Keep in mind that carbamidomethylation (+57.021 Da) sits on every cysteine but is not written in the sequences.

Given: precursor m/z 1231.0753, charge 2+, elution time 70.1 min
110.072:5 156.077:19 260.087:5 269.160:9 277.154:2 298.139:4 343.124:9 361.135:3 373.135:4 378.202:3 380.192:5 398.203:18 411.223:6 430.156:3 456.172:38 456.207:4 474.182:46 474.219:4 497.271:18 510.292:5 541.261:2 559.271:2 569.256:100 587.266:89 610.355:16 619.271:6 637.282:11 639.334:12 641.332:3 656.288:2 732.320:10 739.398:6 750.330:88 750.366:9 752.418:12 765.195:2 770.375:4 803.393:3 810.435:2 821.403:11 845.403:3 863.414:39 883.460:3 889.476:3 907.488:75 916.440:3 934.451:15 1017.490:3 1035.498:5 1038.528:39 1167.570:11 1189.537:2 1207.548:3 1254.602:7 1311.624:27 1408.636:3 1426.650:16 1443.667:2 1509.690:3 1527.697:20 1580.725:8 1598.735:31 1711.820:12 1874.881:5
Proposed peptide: (ac)-ASGDTLYIATDGSEMPAEIVELH, probability 0.99
Modifications: acetylation on the N-terminus
Chemical formula: C106H165N25O40S
Intensity explained: 90%
Organism: Homo sapiens
Interpreted peaks:
110.072 5 imm. H
156.077 19 y1
260.087 5 SGD internal
269.160 9 y2
277.154 2 LY internal
298.139 4 PAE internal
343.124 9 unassigned
361.135 3 SGDT internal
373.135 4 b4
378.202 3 TLY internal
380.192 5 y3-H2O
398.203 18 y3
411.223 6 PAEI internal
430.156 3 unassigned
456.172 38 b5-H2O
456.207 4 unassigned
474.182 46 b5
474.219 4 unassigned
497.271 18 y4
510.292 5 PAEIV internal
541.261 2 unassigned
559.271 2 a6
569.256 100 b6-H2O
587.266 89 b6
610.355 16 y5
619.271 6 unassigned
637.282 11 unassigned
639.334 12 PAEIVE internal
641.332 3 unassigned
656.288 2 unassigned
732.320 10 b7-H2O
739.398 6 y6
750.330 88 b7
750.366 9 unassigned
752.418 12 unassigned
765.195 2 unassigned
770.375 4 unassigned
803.393 3 unassigned
810.435 2 y7
821.403 11 unassigned
845.403 3 b8-H2O
863.414 39 b8
883.460 3 unassigned
889.476 3 y8-H2O
907.488 75 y8
916.440 3 b9-H2O
934.451 15 b9
1017.490 3 b10-H2O
1035.498 5 b10
1038.528 39 y9
1167.570 11 y10
1189.537 2 b12-H2O
1207.548 3 b12
1254.602 7 y11
1311.624 27 y12
1408.636 3 y13-H2O
1426.650 16 y13
1443.667 2 unassigned
1509.690 3 y14-H2O
1527.697 20 y14
1580.725 8 y15-H2O
1598.735 31 y15
1711.820 12 y16
1874.881 5 y17

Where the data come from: The sample was obtained from Homo sapiens. Conditions of this sample: strain: U2OS; material: cells; extract: SUMO-modified peptides enriched; method: Q Exactive HF, fractionated; fraction: fraction 2. Fragmented by HCD.